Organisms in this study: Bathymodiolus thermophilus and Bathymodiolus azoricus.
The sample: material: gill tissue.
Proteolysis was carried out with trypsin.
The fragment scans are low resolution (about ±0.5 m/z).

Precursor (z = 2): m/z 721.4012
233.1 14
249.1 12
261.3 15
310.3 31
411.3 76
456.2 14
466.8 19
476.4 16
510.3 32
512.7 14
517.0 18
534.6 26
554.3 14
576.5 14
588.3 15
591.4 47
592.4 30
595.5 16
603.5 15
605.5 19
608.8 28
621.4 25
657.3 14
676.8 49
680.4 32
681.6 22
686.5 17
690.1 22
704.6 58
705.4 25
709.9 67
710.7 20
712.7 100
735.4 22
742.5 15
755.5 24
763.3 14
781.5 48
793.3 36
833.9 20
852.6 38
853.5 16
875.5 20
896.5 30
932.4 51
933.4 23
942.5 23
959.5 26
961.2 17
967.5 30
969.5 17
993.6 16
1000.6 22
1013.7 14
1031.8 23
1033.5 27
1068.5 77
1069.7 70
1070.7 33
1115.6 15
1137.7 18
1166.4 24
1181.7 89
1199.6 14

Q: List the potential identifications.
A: FLITADTGIVTYK - 0.99

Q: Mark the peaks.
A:
a2	233.1
b2	261.3
y2	310.3
y3	411.3
y4	510.3
y11++	591.4
y6	680.4
precursor-H2O++	712.7
y7	781.5
y8	896.5
y9	967.5
y10	1068.5
y11	1181.7

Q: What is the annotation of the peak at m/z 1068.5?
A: The identity of the m/z 1068.5 peak is y10: the last 10 residues (TADTGIVTYK), charge 1+.

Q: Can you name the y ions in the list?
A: y2, y3, y4, y6, y7, y8, y9, y10 and y11.